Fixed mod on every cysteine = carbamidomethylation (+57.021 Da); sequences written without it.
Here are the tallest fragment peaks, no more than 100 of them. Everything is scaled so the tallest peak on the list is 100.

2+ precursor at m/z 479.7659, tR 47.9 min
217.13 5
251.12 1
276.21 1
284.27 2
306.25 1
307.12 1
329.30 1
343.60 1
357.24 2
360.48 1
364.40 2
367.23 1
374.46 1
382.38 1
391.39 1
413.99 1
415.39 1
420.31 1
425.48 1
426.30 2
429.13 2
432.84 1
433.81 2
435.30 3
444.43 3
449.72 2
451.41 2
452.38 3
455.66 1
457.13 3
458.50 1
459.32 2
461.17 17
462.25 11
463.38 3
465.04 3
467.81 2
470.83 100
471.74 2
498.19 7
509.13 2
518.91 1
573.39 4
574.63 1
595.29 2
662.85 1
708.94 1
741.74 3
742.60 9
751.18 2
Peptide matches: {"SPVTIPFPT": "very high, 99%"}
Modifications: none | Precursor error: +0.1 ppm | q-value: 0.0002 | Observed mass: 957.517 Da
Marked peaks:
| m/z | ion |
|---|---|
| 470.83 | p-H2O++ |
| 461.17 | y4 |
| 742.60 | b7 |
| 498.19 | b5 |
| 217.13 | y2 |
| 595.29 | b6 |

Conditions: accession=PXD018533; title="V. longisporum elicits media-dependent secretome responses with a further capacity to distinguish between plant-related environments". Species: Verticillium longisporum. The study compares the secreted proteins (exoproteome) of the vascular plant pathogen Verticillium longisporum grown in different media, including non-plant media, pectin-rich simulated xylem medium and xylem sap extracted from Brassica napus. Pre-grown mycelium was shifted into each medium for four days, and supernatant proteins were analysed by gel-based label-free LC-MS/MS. The proteins were cleaved with trypsin. How were the spectra acquired? On LTQ Orbitrap Velos, using CID. Fragment tolerance: 0.5 m/z.